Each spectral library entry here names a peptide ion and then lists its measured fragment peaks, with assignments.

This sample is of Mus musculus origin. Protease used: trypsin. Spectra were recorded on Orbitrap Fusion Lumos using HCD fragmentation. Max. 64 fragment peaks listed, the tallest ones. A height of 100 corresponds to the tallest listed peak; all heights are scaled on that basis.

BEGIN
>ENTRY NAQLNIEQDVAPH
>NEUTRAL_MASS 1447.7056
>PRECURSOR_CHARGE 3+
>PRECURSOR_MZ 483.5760
120.081|6
136.076|4
141.066|5
141.102|4 internal AP-CO
156.077|69 y1+
158.092|11 a2+
169.097|4 internal AP
178.199|15
178.206|10
183.113|5
186.087|9 b2+
187.107|7 internal DV-CO
197.128|10
200.103|6 internal AQ
200.139|7 internal LN-CO
207.124|4
214.155|5 internal QL-CO
215.102|4 internal DV
225.123|5
226.082|5
227.066|4
228.134|11 internal LN
230.170|16
233.131|4
235.119|71 y2-H2O+
238.082|5
240.098|8
242.150|7 internal QL
244.092|8 internal QD
253.129|100 y2+
261.126|5
280.093|6
296.135|5 b3-H2O+
297.119|8 b3-NH3+
298.139|4
314.146|41 b3+
323.171|4
324.167|20 y3+
324.659|5 y6-H2O++
325.151|4 y6-NH3++
326.134|4
338.098|4
338.182|6
339.166|10
343.161|4 internal QDV
355.125|9
356.193|7 internal QLN
375.273|4
376.276|32
382.208|4
396.188|8
410.203|4 b4-NH3+
423.235|6 y4+
427.230|16 b4+
437.214|5
489.360|21
507.220|6
524.246|7 b5-NH3+
538.262|9 y5+
541.273|8 b5+
637.330|5 b6-NH3+
649.294|9 y6-NH3+
654.357|7 b6+
666.320|5 y6+
END
Certainty: very high

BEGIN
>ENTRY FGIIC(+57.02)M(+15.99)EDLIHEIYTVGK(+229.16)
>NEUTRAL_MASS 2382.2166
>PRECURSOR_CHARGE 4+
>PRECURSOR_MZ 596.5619
120.081|13 immonium F
133.043|2 immonium C(cam)
136.076|18 immonium Y
143.118|2
157.125|2
173.128|4
177.102|2 a2+
178.202|20
199.180|2
205.097|8 b2+
227.048|2
230.081|3
230.170|11 intact tag
267.109|5 internal HE
273.160|3
274.122|3 internal IC(+57.02)
318.181|14 b3+
362.182|2 internal IHE-H2O
376.276|20 y1+
380.193|5 internal IHE
403.270|3 a4+
431.266|2 b4+
432.294|2
433.297|100 y2+
463.308|5
478.211|2
479.261|2 internal DLIH
489.360|5
493.277|3 internal LIHE
523.212|3
532.366|16 y3+
539.340|2
552.143|2 internal C(+57.02)M(+15.99)ED
579.754|3
604.388|2
608.305|3
626.294|3
633.414|4 y4+
636.297|2
665.228|3
673.819|3
701.440|3
737.346|2
738.343|5
778.312|2
778.465|2 y5-H2O+
779.315|2
796.478|2 y5+
884.381|3
915.370|3
980.414|3
982.409|2 b8+
1029.458|2
1044.412|6
1045.417|6
1093.500|3
1094.505|3
1097.492|2
1130.501|2
1157.497|4
1158.500|6
1271.585|2
1405.601|2
1476.673|2
END
Certainty: very high

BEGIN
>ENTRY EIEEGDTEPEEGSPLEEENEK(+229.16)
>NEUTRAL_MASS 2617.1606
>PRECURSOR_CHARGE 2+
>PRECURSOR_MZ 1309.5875
135.180|5
178.199|25
178.206|16
197.128|17
199.108|8 internal EP-CO
213.087|12 internal TE-H2O
215.139|16 a2+
217.082|5 internal DT
225.123|12 b2-H2O+
227.103|20 internal EP
230.170|26 intact tag
231.097|11 internal TE
241.082|21 internal EE-H2O
243.134|10 b2+
256.093|10 internal GDT-H2O
259.092|29 internal EE
274.104|7 internal GDT
284.087|8
298.103|10 internal EEG-H2O
316.114|5 internal EEG
340.187|5 internal PLE
342.129|5
349.114|6
354.166|9 b3-H2O+
356.145|11 internal EPE
367.125|15
372.177|8 b3+
376.276|28 y1+
385.135|18
395.120|6
413.131|8
413.166|5 internal PEEG
431.141|7 internal EEGD
454.193|6
469.229|8 internal PLEE
482.188|5
496.168|17
500.199|7 internal PEEGS
505.318|12 y2+
514.178|16
523.651|5
619.362|35 y3+
625.209|11
738.296|5
748.404|31 y4+
756.305|6 b7-H2O+
858.414|5 y13++
859.434|7 y5-H2O+
877.446|38 y5+
988.477|7 y6-H2O+
1006.489|34 y6+
1119.571|10 y7+
1198.612|9 y8-H2O+
1216.625|100 y8+
1303.657|18 y9+
1342.668|5 y10-H2O+
1360.680|42 y10+
1456.792|5
1471.719|5 y11-H2O+
1489.721|15 y11+
1618.762|8 y12+
1697.811|12 y13-H2O+
1715.816|63 y13+
1952.357|6
END
Certainty: very high